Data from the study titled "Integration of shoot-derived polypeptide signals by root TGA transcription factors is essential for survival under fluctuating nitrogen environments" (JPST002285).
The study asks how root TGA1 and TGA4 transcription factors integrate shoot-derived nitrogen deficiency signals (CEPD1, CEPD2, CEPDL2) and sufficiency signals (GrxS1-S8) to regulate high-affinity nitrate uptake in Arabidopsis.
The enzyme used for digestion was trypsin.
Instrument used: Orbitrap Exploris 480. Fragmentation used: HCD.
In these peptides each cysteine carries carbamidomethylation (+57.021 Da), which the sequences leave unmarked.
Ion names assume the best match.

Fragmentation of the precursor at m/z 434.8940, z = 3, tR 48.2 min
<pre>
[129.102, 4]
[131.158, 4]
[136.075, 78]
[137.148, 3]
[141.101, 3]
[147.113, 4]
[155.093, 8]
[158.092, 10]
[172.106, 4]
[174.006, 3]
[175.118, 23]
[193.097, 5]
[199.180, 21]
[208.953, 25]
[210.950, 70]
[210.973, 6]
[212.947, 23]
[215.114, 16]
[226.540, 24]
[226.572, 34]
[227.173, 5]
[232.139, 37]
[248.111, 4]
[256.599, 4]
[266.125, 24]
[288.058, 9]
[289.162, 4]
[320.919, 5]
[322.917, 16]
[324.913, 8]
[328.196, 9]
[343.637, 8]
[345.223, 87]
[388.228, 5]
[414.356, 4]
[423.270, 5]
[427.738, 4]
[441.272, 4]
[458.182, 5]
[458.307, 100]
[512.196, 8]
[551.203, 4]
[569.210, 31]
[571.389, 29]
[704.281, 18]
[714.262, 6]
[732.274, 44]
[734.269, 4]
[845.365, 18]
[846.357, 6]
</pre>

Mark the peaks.
y1 +R: 175.118
y2 +G: 232.139
y3 +L: 345.223
y4 +L: 458.307
y5 +L: 571.389
b2 +HQ: 266.125
b4^2 +MD: 256.599
b5 +G: 569.210
b6 +Y: 732.274
b7 +L: 845.365
y1-17: 158.092
y2-17: 215.114
y3-17: 328.196
b2-18: 248.111
b5-18: 551.203
b6-18: 714.262
a6: 704.281
internal-LL-28: 199.180
internal-LL: 227.173
imm Y: 136.075

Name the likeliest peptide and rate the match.
HQMDGYLLLGR, almost certain, 99%